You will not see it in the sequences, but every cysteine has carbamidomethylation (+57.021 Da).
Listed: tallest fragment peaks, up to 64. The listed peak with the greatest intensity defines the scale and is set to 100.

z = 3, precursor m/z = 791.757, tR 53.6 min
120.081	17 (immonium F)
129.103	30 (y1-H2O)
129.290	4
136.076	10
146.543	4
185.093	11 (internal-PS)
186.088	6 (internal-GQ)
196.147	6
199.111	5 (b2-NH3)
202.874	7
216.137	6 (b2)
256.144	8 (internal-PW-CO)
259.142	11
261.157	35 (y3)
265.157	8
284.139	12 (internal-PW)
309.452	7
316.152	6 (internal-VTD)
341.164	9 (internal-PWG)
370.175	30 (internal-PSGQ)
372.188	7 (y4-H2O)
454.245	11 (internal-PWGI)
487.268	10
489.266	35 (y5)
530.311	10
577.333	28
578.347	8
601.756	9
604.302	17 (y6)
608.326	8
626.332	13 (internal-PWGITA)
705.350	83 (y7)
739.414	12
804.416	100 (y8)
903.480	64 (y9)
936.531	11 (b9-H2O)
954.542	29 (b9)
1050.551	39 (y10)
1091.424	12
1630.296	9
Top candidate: SKPWGITALPSGQFVVTDVEGGK
Confidence: probable, 90%
PTMs: none
Formula: C108H169N27O33
Calculated mass: 2372.2376 Da
Bond coverage: 9 of 22
Protein: E3 ubiquitin-protein ligase TRIM32 (TRIM32, Q13049)
Position in protein: 470-492
Taxon: Homo sapiens
Neutral mass: 2372.249 Da
Stretches of unproven order: S1-K2, P3-L9, P10-Q13, V19-E20, G21-K23

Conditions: Species: Homo sapiens. MS2 fragmentation method: HCD.